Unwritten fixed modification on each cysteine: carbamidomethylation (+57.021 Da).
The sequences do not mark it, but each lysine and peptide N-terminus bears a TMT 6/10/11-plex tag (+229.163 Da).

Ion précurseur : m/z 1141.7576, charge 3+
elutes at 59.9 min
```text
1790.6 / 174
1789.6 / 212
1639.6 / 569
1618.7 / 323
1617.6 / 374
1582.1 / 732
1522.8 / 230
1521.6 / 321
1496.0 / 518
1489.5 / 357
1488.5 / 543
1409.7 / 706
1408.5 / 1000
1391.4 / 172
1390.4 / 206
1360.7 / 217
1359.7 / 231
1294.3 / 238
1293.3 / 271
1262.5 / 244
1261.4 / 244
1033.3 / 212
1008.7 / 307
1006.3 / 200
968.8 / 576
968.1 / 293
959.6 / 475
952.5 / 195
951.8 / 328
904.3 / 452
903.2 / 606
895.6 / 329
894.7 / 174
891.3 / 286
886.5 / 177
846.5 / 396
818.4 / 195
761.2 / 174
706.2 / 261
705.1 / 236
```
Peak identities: 705.1 -> y6 or y12(2+); 706.2 -> b4; 761.2 -> y13(2+); 846.5 -> b15-98(2+); 886.5 -> b15-18(2+); 891.3 -> b7; 895.6 -> b15(2+); 951.8 -> b16(2+); 959.6 -> b17-98(2+); 968.8 -> y17(2+); 1006.3 -> b8; 1008.7 -> b17(2+); 1033.3 -> y18(2+); 1261.4 -> b11-98; 1262.5 -> b11-98 M+1; 1293.3 -> y11; 1294.3 -> y11 M+1; 1359.7 -> y25(2+); 1390.4 -> y12-18 or b12-98; 1408.5 -> y12; 1409.7 -> y12 M+1; 1488.5 -> b12; 1489.5 -> b12 M+1; 1496.0 -> b25(2+); 1521.6 -> y13; 1522.8 -> y13 M+1; 1582.1 -> b27(2+); 1617.6 -> b13; 1618.7 -> b13 M+1; 1639.6 -> b28(2+); 1789.6 -> b15; 1790.6 -> b15 M+1
Top candidate: MESEGGADDS[Phospho]AEEGDLLDDDDNEDRGDDQ - very likely, 90%; or MES[Phospho]EGGADDSAEEGDLLDDDDNEDRGDDQ - long shot, 5%
The fragments leave the site open.
Modified residues: phosphorylation on S10
Mass error: -1.9 ppm
Share of listed intensity explained: 83%
Bonds covered: 13 of 28
Protein: Heterogeneous nuclear ribonucleoproteins C1/C2 (HNRNPC, P07910)
Location: 251-279
Taxon: Homo sapiens
Precursor neutral mass: 3422.251 Da

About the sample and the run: This sample is of Homo sapiens origin. Recorded for this sample: strain: HEK293T; material: cells; extract: phosphopeptide enrichment (Fe-NTA); fraction: 1. The digesting enzyme was trypsin. How were the spectra acquired? On Orbitrap Fusion Lumos, using CID. The fragment scans are low resolution (about ±0.5 m/z).